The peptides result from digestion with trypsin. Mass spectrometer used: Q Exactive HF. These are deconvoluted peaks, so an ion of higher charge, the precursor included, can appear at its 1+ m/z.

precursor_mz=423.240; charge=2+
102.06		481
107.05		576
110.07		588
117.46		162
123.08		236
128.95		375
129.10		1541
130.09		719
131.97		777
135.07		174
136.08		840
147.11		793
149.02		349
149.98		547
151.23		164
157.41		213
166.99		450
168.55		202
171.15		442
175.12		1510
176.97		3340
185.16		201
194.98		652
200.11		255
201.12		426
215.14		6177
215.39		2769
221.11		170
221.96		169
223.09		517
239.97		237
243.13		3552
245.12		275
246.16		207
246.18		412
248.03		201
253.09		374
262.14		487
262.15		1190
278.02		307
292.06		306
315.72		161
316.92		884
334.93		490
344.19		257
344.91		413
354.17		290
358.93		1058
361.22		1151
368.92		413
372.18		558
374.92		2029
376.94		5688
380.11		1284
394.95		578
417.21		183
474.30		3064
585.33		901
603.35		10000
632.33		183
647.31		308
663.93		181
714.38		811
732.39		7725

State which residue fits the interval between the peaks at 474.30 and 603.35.
With a residue mass of 129.04, glutamate (E) matches the gap of 129.05.

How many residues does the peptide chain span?
Peptide length = 7 residues.

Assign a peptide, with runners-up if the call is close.
- IEELVSR (99%)

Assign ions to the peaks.
m/z 102.06: E immonium
m/z 175.12: y1
m/z 215.14: a2
m/z 243.13: b2
m/z 245.12: y2-NH3
m/z 262.15: y2
m/z 344.19: y3-NH3
m/z 354.17: b3-H2O
m/z 361.22: y3
m/z 372.18: b3
m/z 474.30: y4
m/z 585.33: y5-H2O
m/z 603.35: y5
m/z 714.38: y6-H2O
m/z 732.39: y6

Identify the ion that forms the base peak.
The ion observed at m/z 603.35 is y5. It represents the last 5 residues (ELVSR), charge 1+.